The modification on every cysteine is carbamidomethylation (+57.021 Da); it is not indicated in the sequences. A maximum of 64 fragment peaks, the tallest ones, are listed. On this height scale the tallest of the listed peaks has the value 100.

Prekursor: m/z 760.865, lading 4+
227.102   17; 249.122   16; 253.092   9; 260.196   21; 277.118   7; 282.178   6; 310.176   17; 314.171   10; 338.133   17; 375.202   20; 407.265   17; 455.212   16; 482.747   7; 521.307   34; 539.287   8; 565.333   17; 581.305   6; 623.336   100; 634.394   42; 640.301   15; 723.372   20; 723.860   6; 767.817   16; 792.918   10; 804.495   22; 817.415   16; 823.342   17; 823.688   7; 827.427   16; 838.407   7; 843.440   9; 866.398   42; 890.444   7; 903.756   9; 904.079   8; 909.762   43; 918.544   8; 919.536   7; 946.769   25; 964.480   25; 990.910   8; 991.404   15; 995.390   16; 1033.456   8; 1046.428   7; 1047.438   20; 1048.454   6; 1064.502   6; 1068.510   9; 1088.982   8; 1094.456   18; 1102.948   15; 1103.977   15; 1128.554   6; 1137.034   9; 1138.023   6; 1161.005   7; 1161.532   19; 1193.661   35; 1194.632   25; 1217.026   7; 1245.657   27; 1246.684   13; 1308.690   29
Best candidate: AIEPELDHCNEVSTHDSSTNGLINFIK
Est. probability: 0.99
Theoretical neutral mass: 3039.4244 Da; Bonds covered: 13 of 26; From protein: Glucose-6-phosphate isomerase (Pgi, P52029); Location: 528-554; Protein's organism: Drosophila melanogaster; Observed mass: 3039.431 Da; Order taken from the database: A1-E3, P4-D7, C9-V12, S13-T14, S17-T19, G21-L22, I26-K27
Peak annotations:
y2	260.20
b3	314.17
int(INF)	375.20
y3	407.27
int(PELD)	455.21
y4	521.31
y5	634.39
y13^2	723.37
y7	804.50
y15^2	817.42
y24^3	909.76
y8	918.54
b9-18	1047.44
y19^2	1068.51
y20^2	1137.03
y11	1193.66
y12	1308.69
Probably mixed in: EGRPEAPEPTYETPVFITHLNNIECK (4+, m/z 761.12): b6 640.30, b8 866.40, y7 890.44, b10 1064.50, y9 1128.55

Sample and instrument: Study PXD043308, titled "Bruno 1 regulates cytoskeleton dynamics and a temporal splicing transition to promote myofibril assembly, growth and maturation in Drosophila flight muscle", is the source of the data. The sample material stems from Drosophila melanogaster. Recorded for this sample: material: flight muscle. The peptides come from proteins digested with trypsin. Setup: Q Exactive HF, HCD.